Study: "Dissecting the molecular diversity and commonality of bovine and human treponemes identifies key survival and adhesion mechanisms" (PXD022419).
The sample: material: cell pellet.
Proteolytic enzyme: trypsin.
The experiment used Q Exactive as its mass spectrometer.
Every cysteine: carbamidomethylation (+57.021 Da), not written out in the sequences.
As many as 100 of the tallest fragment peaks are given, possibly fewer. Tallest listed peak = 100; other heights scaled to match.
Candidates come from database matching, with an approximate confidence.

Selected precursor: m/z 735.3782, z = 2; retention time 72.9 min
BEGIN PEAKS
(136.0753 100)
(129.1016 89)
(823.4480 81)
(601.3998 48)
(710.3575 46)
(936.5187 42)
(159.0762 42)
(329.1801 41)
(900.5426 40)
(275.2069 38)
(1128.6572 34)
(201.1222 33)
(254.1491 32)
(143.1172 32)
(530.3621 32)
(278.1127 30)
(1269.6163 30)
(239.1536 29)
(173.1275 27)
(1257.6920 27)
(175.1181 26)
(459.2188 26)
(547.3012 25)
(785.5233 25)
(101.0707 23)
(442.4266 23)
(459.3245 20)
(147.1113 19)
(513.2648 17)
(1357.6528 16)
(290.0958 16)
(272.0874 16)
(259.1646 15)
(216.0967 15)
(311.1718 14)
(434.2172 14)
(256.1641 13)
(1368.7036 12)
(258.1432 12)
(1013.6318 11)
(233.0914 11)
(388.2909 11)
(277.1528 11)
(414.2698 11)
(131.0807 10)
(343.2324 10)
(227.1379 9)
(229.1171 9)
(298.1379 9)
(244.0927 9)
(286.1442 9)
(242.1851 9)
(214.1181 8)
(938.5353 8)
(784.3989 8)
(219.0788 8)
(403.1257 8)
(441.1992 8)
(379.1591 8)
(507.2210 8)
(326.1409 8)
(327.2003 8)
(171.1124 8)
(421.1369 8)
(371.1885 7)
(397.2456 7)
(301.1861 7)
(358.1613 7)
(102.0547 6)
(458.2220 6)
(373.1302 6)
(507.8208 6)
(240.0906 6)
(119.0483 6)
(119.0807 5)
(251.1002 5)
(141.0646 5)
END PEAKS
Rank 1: ISDSMILYLMQR, probability 99%
Precursor error: +0.0 ppm; Matched intensity: 33%; Bond coverage: 7 of 11; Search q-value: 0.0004; Measured neutral mass: 1468.742 Da; Order taken from the database: I1-S2, D3-M5, M10-Q11
Ion assignments:
101.0707: immonium Q
136.0753: immonium Y
173.1275: a2
175.1181: y1
201.1222: b2
272.0874: SDS-H2O internal
286.1442: y2-NH3
290.0958: SDS internal
298.1379: b3-H2O
421.1369: SDSM internal
434.2172: y3
547.3012: y4
710.3575: y5
823.4480: y6
936.5187: y7
1269.6163: y10
Probably co-isolated: ASLGIYNTQEDIDALAAALKK (3+, m/z 735.73): y1 147.1113, b2 159.0762, y2 275.2069, b4 329.1801, y3 388.2909, y4 459.3245, y5 530.3621, y6 601.3998, y8 785.5233, y9 900.5426, y10 1013.6318, y11 1128.6572, y12 1257.6920